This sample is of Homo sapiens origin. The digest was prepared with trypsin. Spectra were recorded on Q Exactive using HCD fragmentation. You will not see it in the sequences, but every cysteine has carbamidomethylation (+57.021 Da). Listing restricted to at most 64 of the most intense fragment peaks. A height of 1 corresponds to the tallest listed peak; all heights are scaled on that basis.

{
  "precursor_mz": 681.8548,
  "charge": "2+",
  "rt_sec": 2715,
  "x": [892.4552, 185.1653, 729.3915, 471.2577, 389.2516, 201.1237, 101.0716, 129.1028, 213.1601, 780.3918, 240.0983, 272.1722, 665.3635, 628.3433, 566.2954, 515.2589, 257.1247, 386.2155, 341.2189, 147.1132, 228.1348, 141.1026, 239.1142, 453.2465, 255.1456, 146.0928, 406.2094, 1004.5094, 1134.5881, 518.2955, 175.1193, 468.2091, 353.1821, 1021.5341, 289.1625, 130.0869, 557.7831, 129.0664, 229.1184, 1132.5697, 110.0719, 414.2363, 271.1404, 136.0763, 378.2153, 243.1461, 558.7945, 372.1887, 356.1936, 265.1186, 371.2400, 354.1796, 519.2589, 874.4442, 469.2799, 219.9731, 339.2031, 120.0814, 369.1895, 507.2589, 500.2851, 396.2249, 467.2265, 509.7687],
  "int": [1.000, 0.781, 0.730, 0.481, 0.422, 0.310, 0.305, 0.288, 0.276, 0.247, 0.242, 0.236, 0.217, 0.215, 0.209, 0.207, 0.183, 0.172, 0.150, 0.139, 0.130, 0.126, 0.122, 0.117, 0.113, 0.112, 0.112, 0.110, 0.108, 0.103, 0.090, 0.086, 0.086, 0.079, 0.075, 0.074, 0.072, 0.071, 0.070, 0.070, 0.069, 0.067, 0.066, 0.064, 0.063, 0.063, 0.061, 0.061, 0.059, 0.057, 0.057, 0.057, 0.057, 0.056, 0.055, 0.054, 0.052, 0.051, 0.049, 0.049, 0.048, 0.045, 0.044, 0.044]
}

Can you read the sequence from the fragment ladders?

For precursor m/z 681.8548 and charge 2+: neutral mass 1361.695 Da.

y ladder as read from the C-terminus, with water plus a proton (19.018) as the base:
y1 175.1193: +156.1015 = R
y2 272.1722: +97.0529 = P
y3 386.2155: +114.0433 = N
y4 515.2589: +129.0434 = E
y5 628.3433: +113.0844 = L/I
y6 729.3915: +101.0482 = T
y7 892.4552: +163.0637 = Y
y ion 1134.5881: +242.1329 = maybe E + L/I, or K + N; order not shown
MH+ exceeds the last y ion by 228.11, corresponding to maybe D + L/I, or E + V; order not shown

Stepping through the b ions from the N-terminus, beginning from a proton (1.007):
b2 229.1184: +228.1111 = maybe D + L/I, or E + V, or M + P; order not shown
b ion 471.2577: +242.1393 = maybe E + L/I, or K + N; order not shown

These singly charged ions give only part of the sequence: <gap 228.1111><gap 242.1393>YTLENPR. Mass does not tell L from I, so L stands for either.

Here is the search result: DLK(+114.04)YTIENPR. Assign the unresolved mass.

- DL: calculated 228.111, observed 228.1111
- K(+114.04): calculated 242.138, observed 242.1393
Calculated mass 1361.694 Da; observed 1361.695 Da.

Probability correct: 0.99
Assignments: 136.0763 [Y immonium], 175.1193 [y1], 201.1237 [a2], 229.1184 [b2], 255.1456 [y2-NH3], 265.1186 [int(YT)], 272.1722 [y2], 356.1936 [y6-H2O^2], 369.1895 [y3-NH3], 378.2153 [int(K(+114.04)Y-CO)], 386.2155 [y3], 406.2094 [int(K(+114.04)Y)], 453.2465 [b3-H2O], 471.2577 [b3], 507.2589 [int(K(+114.04)YT)], 515.2589 [y4], 558.7945 [y8-H2O^2], 628.3433 [y5], 729.3915 [y6], 874.4442 [y7-H2O], 892.4552 [y7], 1134.5881 [y8]